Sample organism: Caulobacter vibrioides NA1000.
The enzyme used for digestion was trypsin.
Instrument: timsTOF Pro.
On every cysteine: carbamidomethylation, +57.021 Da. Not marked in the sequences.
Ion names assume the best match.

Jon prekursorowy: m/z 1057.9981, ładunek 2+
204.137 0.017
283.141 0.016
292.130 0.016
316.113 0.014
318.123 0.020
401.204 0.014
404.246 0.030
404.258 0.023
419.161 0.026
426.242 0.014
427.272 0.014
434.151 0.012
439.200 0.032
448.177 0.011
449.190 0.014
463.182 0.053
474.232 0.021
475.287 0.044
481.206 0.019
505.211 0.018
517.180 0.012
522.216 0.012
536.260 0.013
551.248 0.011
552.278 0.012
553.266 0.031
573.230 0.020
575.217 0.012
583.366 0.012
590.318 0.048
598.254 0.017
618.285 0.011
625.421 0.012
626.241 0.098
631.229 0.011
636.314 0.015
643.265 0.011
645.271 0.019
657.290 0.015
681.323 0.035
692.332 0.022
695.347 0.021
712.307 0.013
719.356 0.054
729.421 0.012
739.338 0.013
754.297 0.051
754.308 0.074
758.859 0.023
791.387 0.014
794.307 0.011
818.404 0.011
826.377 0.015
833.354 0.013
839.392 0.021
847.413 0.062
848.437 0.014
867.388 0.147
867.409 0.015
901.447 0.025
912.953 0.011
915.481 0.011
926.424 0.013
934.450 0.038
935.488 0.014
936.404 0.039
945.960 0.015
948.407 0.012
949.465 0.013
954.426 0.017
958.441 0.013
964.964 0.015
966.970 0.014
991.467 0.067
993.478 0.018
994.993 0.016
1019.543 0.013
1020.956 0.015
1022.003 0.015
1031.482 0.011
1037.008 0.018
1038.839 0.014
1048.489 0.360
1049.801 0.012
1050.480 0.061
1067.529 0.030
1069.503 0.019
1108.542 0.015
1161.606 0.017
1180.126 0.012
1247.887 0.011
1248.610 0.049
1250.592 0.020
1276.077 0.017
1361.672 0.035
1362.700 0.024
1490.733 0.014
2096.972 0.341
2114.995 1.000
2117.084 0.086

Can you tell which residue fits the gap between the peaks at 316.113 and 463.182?
A gap of 147.069 fits phenylalanine (F), residue mass 147.068.

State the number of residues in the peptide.
A total of 21 residues.

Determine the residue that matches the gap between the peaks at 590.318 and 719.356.
A residue mass of 129.043, that of glutamate (E), matches the observed gap of 129.038.

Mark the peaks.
{"y_2+ +GK": 204.137, "y_4+ +SI": 404.246, "y_5+ +A": 475.287, "y_6+ +D": 590.318, "y_7+ +E": 719.356, "y_9+ +GA": 847.413, "y_10+ +S": 934.450, "y_11+ +G": 991.467, "y_12+ +G": 1048.489, "y_14+ +SL": 1248.610, "y_15+ +L": 1361.672, "y_19++": 964.964, "b_3+ +GEE": 316.113, "b_4+ +F": 463.182, "b_5+ +Y": 626.241, "b_6+ +Q": 754.308, "b_7+ +L": 867.388, "b_8+ +S": 954.426, "y_12-NH3+": 1031.482, "y_17-NH3++": 818.404, "y_20-NH3++": 1020.956, "b_8-H2O+": 936.404, "b_9-NH3+": 1050.480, "b_12-H2O+": 1250.592, "a_5+": 598.254, "a_7+": 839.392, "a_8+": 926.424, "precursor+": 2114.995, "internal FYQ": 439.200, "internal FYQL": 552.278}

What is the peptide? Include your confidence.
GEEFYQLSLGGSGAEDASIGK (almost certain)

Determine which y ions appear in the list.
y2, y4, y5, y6, y7, y9, y10, y11, y12, y14, y15 and y19.

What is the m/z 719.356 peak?
Peak m/z 719.356 -> y_7+: the last 7 residues (EDASIGK), charge 1+.

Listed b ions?
b3, b4, b5, b6, b7 and b8.